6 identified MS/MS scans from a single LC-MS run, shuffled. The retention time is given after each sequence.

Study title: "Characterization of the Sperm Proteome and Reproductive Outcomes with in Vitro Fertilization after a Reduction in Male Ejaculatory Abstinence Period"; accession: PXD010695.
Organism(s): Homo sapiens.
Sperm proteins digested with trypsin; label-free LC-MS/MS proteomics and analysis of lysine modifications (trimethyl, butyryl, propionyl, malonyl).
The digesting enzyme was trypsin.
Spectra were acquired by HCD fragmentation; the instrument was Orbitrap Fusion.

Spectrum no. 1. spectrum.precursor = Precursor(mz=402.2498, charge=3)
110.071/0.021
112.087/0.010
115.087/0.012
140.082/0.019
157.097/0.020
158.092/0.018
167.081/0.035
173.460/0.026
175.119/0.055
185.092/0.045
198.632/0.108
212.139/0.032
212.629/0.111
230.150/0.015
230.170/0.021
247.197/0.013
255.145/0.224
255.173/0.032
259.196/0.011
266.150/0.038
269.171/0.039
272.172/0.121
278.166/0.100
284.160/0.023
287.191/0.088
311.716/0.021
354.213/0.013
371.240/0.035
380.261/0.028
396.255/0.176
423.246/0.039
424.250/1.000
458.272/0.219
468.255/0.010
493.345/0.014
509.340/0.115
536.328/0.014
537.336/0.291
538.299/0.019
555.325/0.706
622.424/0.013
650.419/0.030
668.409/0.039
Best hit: [TMT6plex]-GHLLPSVPR
Estimated probability: 0.99
What each peak is: 175.119 is y1 +R | 272.172 is y2 +P | 371.240 is y3 +V | 458.272 is y4 +S | 555.325 is y5 +P | 278.166 is y5^2 | 668.409 is y6 +L | 287.191 is b1 +[TMT6plex]-G | 424.250 is b2 +H | 212.629 is b2^2 | 537.336 is b3 +L | 269.171 is b3^2 | 650.419 is b4 +L | 158.092 is y1-17 | 255.145 is y2-17 | 354.213 is y3-17 | 538.299 is y5-17 | 259.196 is a1 | 396.255 is a2 | 509.340 is a3 | 622.424 is a4 | 157.097 is internal PS-28 | 167.081 is internal PS-18 | 185.092 is internal PS | 266.150 is internal PSV-18 | 284.160 is internal PSV | 110.071 is imm. H | 112.087 is imm. R-17 | 230.170 is intact tag
Elution time: 18.7 minutes

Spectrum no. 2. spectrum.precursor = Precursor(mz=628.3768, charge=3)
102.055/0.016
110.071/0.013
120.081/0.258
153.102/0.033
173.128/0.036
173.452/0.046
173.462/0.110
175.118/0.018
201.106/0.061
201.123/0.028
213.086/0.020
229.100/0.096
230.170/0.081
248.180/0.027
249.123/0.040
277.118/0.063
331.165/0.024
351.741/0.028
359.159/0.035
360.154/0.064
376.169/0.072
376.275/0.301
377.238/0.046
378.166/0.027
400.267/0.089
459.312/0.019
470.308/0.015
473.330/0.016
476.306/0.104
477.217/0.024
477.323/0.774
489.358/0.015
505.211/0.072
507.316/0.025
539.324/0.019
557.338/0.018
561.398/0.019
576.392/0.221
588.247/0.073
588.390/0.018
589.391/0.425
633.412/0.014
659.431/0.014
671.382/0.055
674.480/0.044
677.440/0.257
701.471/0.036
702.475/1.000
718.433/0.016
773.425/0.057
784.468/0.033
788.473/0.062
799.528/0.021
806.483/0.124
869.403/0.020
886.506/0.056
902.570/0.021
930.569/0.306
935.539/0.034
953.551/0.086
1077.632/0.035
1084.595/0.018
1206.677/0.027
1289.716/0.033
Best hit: [TMT6plex]-FVLIPMFETVTK[TMT6plex]
Estimated probability: 0.99
What each peak is: 376.275 is y1 +K[TMT6plex] | 477.323 is y2 +T | 576.392 is y3 +V | 677.440 is y4 +T | 806.483 is y5 +E | 953.551 is y6 +F | 1084.595 is y7 +M | 377.238 is b1 +[TMT6plex]-F | 476.306 is b2 +V | 589.391 is b3 +L | 702.475 is b4 +I | 799.528 is b5 +P | 930.569 is b6 +M | 1077.632 is b7 +F | 1206.677 is b8 +E | 459.312 is y2-18 | 659.431 is y4-18 | 788.473 is y5-18 | 935.539 is y6-18 | 1289.716 is b9-18 | 561.398 is a3 | 674.480 is a4 | 902.570 is a6 | 173.128 is internal TV-28 | 201.106 is internal PM-28 | 201.123 is internal TV | 229.100 is internal PM | 249.123 is internal FE-28 | 277.118 is internal FE | 360.154 is internal FET-18 | 376.169 is internal PMF | 378.166 is internal FET | 505.211 is internal PMFE | 102.055 is imm. E | 120.081 is imm. F | 230.170 is intact tag
Elution time: 36.8 minutes

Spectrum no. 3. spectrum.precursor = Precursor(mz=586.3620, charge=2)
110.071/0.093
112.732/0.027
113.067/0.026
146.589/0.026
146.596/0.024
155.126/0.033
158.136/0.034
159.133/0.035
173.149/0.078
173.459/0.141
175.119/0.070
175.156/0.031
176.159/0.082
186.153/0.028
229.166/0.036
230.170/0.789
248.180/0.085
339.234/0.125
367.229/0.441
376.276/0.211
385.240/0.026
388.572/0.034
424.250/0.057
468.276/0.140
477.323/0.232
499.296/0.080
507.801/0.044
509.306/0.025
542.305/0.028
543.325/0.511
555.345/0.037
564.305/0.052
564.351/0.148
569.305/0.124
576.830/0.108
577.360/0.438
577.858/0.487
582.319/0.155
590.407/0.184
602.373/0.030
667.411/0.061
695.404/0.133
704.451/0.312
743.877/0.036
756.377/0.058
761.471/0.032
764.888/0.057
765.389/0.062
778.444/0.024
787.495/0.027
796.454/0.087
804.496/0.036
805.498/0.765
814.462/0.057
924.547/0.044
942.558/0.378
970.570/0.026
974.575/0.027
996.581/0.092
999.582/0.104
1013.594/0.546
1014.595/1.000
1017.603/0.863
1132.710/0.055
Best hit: [TMT6plex]-HSAGLTK[TMT6plex]
Estimated probability: 0.90
What each peak is: 376.276 is y1 +K[TMT6plex] | 477.323 is y2 +T | 590.407 is y3 +L | 805.498 is y6 +SAG | 367.229 is b1 +[TMT6plex]-H | 582.319 is b4 +SAG | 695.404 is b5 +L | 796.454 is b6 +T | 564.305 is b4-18 | 778.444 is b6-18 | 339.234 is a1 | 667.411 is a5 | 577.360 is p-18^2 | 110.071 is imm. H | 230.170 is intact tag | 577.858 is p-18^2 13C
Elution time: 11.3 minutes

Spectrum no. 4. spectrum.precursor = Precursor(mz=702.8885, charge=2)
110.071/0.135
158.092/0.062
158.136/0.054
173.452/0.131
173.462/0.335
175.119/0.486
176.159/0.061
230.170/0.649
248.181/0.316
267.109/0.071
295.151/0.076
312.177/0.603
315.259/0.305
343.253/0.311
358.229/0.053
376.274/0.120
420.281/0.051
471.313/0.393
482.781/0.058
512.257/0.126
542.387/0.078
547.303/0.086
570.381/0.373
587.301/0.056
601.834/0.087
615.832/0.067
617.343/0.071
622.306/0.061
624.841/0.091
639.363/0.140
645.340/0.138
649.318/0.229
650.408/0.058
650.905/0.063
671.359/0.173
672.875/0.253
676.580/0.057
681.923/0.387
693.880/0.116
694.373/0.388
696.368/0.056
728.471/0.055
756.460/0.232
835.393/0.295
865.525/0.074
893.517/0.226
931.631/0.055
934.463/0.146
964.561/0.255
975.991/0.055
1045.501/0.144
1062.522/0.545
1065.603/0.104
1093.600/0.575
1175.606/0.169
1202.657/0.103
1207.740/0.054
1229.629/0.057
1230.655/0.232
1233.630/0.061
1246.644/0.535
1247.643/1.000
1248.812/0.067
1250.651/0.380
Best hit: [TMT6plex]-IQVWHAEHR
Estimated probability: 0.99
What each peak is: 175.119 is y1 +R | 312.177 is y2 +H | 512.257 is y4 +AE | 649.318 is y5 +H | 835.393 is y6 +W | 934.463 is y7 +V | 1062.522 is y8 +Q | 343.253 is b1 +[TMT6plex]-I | 471.313 is b2 +Q | 570.381 is b3 +V | 756.460 is b4 +W | 893.517 is b5 +H | 964.561 is b6 +A | 482.781 is b6^2 | 1093.600 is b7 +E | 547.303 is b7^2 | 1230.655 is b8 +H | 615.832 is b8^2 | 158.092 is y1-17 | 295.151 is y2-17 | 1045.501 is y8-17 | 315.259 is a1 | 542.387 is a3 | 865.525 is a5 | 1065.603 is a7 | 1202.657 is a8 | 693.880 is p-18^2 | 694.373 is p-17^2 | 267.109 is internal EH | 110.071 is imm. H | 230.170 is intact tag
Elution time: 16.1 minutes

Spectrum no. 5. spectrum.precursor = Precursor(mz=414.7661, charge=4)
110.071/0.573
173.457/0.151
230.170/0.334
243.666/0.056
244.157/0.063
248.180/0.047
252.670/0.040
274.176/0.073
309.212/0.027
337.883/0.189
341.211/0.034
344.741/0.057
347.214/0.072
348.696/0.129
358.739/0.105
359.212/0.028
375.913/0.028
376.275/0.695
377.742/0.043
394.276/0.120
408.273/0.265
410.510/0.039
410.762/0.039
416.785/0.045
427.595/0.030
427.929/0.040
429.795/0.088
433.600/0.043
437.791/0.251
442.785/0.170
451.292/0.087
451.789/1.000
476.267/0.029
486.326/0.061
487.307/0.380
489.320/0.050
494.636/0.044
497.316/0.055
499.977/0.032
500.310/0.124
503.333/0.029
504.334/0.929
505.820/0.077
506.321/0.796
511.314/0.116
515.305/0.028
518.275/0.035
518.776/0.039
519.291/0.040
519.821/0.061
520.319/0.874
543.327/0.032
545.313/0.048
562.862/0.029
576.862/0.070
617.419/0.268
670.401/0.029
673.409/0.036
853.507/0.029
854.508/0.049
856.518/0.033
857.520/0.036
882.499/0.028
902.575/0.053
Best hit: [TMT6plex]-EK[TMT6plex]VSHLQK[TMT6plex]
Estimated probability: 0.99
What each peak is: 376.275 is y1 +K[TMT6plex] | 504.334 is y2 +Q | 252.670 is y2^2 | 617.419 is y3 +L | 309.212 is y3^2 | 377.742 is y4^2 +H | 359.212 is b1 +[TMT6plex]-E | 358.739 is b2^2 +K[TMT6plex] | 408.273 is b3^2 +V | 902.575 is b4 +S | 451.789 is b4^2 | 520.319 is b5^2 +H | 347.214 is b5^3 | 576.862 is b6^2 +L | 427.595 is b7^3 +Q | 486.326 is y2-18 | 487.307 is y2-17 | 244.157 is y2-17^2 | 442.785 is b4-18^2 | 511.314 is b5-18^2 | 410.510 is p-17^4 | 110.071 is imm. H | 230.170 is intact tag | 410.762 is p-17^4 13C | 427.929 is b7^3 13C
Elution time: 13.6 minutes

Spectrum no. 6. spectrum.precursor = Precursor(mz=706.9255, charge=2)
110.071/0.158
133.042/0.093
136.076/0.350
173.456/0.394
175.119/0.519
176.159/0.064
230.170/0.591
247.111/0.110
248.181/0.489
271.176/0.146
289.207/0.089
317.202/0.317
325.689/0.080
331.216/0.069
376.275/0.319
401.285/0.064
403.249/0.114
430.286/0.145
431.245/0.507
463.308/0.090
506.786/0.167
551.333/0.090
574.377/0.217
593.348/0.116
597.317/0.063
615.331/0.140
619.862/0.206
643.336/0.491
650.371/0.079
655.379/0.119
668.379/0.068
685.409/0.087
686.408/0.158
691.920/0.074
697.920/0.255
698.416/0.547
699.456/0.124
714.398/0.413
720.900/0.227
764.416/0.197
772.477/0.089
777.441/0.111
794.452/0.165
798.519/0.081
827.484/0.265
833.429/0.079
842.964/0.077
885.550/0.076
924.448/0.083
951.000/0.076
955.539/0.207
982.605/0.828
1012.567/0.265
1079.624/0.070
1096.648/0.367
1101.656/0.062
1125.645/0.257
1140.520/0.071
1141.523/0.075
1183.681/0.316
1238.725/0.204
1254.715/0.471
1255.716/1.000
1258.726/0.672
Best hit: [TMT6plex]-SNPSVLQGLLR
Estimated probability: 0.99
What each peak is: 175.119 is y1 +R | 401.285 is y3 +LL | 699.456 is y6 +LQG | 798.519 is y7 +V | 885.550 is y8 +S | 982.605 is y9 +P | 1096.648 is y10 +N | 317.202 is b1 +[TMT6plex]-S | 431.245 is b2 +N | 615.331 is b4 +PS | 714.398 is b5 +V | 827.484 is b6 +L | 955.539 is b7 +Q | 1012.567 is b8 +G | 1125.645 is b9 +L | 1238.725 is b10 +L | 271.176 is y2-17 | 1079.624 is y10-17 | 597.317 is b4-18 | 289.207 is a1 | 403.249 is a2 | 686.408 is a5 | 697.920 is p-18^2 | 698.416 is p-17^2 | 230.170 is intact tag
Elution time: 28.2 minutes